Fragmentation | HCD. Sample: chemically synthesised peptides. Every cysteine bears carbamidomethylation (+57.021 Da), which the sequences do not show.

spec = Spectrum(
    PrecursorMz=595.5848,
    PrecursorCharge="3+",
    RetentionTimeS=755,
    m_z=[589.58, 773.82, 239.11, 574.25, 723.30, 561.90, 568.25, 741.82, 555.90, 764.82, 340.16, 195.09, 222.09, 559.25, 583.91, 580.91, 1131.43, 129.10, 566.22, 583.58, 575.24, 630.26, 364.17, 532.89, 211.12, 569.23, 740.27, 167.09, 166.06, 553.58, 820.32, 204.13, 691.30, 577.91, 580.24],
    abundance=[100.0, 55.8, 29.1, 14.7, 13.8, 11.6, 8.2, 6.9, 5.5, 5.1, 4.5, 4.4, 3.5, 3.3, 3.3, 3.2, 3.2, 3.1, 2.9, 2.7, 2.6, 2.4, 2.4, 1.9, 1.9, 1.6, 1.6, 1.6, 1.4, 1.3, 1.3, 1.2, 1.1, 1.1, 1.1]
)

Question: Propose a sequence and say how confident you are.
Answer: THTGEKPYMCSECGK
Reliability: very high
Competing matches: nothing close

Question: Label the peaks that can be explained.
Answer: 204.13 y2 +GK, 364.17 y3 +C, 580.24 y5 +SE, 740.27 y6 +C, 1131.43 y9 +PYM, 566.22 y9^2, 630.26 y10^2 +K, 723.30 y12^2 +GE, 773.82 y13^2 +T, 561.90 y14^3 +H, 239.11 b2 +TH, 340.16 b3 +T, 129.10 y1-18, 764.82 y13-18^2, 211.12 a2, 589.58 parent-18^3